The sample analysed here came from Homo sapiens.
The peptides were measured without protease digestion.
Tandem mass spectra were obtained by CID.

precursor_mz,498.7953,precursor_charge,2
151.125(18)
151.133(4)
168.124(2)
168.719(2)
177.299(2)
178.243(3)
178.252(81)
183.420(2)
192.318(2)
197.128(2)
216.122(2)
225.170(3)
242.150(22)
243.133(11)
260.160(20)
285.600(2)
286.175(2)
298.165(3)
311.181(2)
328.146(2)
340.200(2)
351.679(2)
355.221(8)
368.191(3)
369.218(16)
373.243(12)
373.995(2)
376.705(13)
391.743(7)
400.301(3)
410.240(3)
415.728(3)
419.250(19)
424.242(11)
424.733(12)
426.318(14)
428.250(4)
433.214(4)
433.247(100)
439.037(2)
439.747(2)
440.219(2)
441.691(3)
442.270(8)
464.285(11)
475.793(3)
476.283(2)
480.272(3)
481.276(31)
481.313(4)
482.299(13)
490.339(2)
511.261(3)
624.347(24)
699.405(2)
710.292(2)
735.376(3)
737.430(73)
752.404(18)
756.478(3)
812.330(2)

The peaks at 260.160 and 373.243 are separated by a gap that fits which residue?
Between the peaks lies a gap of 113.083, matching leucine or isoleucine (L/I), for which the residue mass is 113.084.

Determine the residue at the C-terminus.
That is leucine or isoleucine (L/I).

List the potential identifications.
GPREALIQL
How sure: high, 98%

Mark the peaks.
y2-H2O at 242.150; y2-NH3 at 243.133; y2 at 260.160; b3 at 311.181; b7^2 at 369.218; y3 at 373.243; b8-H2O^2 at 424.242; b8-NH3^2 at 424.733; b8^2 at 433.247; b4 at 440.219; b5 at 511.261; b6 at 624.347; b7 at 737.430

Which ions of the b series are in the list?
b3, b4, b5, b6, b7 and b8.

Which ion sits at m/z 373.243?
For m/z 373.243, the assignment is y3: the last 3 residues (IQL), charge 1+.